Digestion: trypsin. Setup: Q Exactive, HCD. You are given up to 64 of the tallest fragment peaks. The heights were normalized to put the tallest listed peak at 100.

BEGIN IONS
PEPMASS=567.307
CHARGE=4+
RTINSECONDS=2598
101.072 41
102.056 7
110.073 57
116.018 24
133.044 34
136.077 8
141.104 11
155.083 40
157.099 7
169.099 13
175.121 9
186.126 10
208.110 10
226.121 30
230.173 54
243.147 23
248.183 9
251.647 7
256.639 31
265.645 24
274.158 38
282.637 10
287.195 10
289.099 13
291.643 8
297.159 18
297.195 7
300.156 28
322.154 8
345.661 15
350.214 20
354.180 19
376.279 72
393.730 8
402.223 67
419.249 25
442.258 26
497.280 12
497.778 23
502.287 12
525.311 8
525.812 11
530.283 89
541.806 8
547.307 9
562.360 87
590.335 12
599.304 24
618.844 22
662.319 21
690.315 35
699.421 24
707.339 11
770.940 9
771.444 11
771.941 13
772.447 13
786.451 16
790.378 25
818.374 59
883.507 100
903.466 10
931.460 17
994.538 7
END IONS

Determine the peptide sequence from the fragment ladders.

Precursor neutral mass is 2265.199 Da (m/z 567.307, charge state 4+).

y ions: C-terminus first, starting mass water plus a proton (19.018):
y1 376.279: +357.261 = K(+229.16)
y2 562.360: +186.081 = W
y3 699.421: +137.061 = H
y4 786.451: +87.030 = S
y5 883.507: +97.056 = P
Whole peptide (MH+) minus the last y ion: 1382.70 = a stretch that the mass alone does not identify

b series from the N-terminal end, starting value H+ (1.007):
b1 287.195: +286.188 = G with the terminal +229.16
b2 402.223: +115.028 = D
b3 530.283: +128.060 = Q
b4 690.315: +160.032 = C(+57.02)
b5 818.374: +128.059 = Q
b6 931.460: +113.086 = L/I

Joining the ladders at b 931.460 and y 883.507: 452.25 = a stretch that the mass alone does not identify

Sequence with mass gaps: [+229.1629]-GDQC[+57.0215]QL[452.25 Da]PSHWK[+229.1629]. Leu and Ile weigh the same, so both are written L.

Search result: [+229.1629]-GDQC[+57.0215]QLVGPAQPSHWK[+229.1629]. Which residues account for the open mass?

452.25: VGPAQ, 452.238 by calculation
Peptide mass: 2265.173 Da (calculated).

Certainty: 99%
Matched peaks:
101.072,immonium Q
110.073,immonium H
133.044,immonium C(cam)
141.104,PA-CO internal
155.083,GP internal
157.099,VG internal
169.099,PA internal
226.121,QP internal
230.173,whole tag
287.195,b1
289.099,QC[+57.0215] internal
297.159,PAQ internal
322.154,PSH internal
350.214,y3²⁺
354.180,GPAQ internal
376.279,y1
393.730,y4²⁺
402.223,b2
442.258,y5²⁺
497.280,y6-H2O²⁺
497.778,y6-NH3²⁺
502.287,a3
530.283,b3
541.806,y7²⁺
562.360,y2
590.335,y8²⁺
618.844,y9²⁺
662.319,a4
690.315,b4
699.421,y3
786.451,y4
790.378,a5
818.374,b5
883.507,y5
903.466,a6
931.460,b6
994.538,y6-NH3